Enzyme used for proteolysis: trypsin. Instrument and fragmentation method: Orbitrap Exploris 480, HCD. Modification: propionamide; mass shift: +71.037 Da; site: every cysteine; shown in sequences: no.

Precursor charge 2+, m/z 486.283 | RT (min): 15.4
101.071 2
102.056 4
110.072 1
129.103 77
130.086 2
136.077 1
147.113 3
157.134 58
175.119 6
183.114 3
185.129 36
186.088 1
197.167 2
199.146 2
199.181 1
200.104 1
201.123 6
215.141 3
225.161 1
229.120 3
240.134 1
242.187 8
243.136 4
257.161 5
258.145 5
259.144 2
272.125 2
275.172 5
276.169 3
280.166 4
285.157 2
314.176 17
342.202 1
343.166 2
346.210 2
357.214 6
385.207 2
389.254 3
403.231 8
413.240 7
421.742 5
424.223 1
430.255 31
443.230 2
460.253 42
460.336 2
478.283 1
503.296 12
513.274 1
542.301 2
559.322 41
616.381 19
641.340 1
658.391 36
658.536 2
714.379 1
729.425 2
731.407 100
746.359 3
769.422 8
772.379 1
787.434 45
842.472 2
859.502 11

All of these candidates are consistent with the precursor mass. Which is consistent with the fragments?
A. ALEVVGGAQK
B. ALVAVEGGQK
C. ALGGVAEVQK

ALEVVGGAQK, listed as A. Ion matches (b and y): 12 for A, 4 for B and 4 for C.

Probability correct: 99%
Annotation: 101.071: immonium Q | 102.056: immonium E | 129.103: y1-18 | 130.086: y1-17 | 147.113: y1 | 157.134: a2 | 185.129: b2 | 186.088: int. GGA | 199.146: int. VV | 200.104: int. AQ | 201.123: int. EV-28 | 215.141: int. LE-28 | 229.120: int. EV | 243.136: int. LE | 257.161: y2-18 | 258.145: y2-17 | 275.172: y2 | 280.166: y6^2 | 285.157: int. VGGA | 314.176: b3 | 342.202: int. LEV | 346.210: y3 | 385.207: int. EVVG | 403.231: y4 | 413.240: b4 | 443.230: y5-17 | 460.253: y5 | 542.301: y6-17 | 559.322: y6 | 658.391: y7 | 769.422: y8-18 | 787.434: y8